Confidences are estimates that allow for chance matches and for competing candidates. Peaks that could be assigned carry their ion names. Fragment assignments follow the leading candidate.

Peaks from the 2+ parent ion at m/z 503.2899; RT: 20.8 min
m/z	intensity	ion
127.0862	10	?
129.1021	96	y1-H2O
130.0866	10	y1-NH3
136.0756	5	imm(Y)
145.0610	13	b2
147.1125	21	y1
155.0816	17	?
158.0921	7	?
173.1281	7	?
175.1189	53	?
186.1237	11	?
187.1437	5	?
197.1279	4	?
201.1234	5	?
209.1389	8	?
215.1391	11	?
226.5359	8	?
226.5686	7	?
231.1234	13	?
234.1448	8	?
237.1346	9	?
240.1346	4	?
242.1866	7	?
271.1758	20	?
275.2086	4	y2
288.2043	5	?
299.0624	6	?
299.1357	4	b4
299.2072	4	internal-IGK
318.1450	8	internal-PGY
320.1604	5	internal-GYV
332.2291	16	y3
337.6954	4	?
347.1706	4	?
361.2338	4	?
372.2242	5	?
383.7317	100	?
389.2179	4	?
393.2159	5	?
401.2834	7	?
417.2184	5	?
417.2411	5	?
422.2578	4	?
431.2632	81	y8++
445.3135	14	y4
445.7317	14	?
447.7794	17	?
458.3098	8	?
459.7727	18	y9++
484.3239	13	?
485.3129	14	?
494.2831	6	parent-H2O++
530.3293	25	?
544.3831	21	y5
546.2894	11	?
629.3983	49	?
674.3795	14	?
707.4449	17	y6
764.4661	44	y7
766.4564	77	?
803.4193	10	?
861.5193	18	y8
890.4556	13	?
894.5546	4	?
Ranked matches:
- SGPGYVIGKK, probability 0.99
Modifications: none | Chemical formula: C46H76N12O13 | Monoisotopic mass: 1004.5655 Da | Precursor mass error: -0.2 ppm | Matched intensity: 39% | Protein: Uncharacterized protein (Ferpe_1343, H9UD27) | Precursor neutral mass: 1004.565 Da | Order not shown by the fragments: none

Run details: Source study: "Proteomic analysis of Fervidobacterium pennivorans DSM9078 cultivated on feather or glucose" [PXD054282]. Sample organism: Fervidobacterium pennivorans DSM 9078. The sample: strain: DSM 9078; genome: CP003260. Enzyme used for proteolysis: trypsin. Note that the instrument was Orbitrap Exploris 480.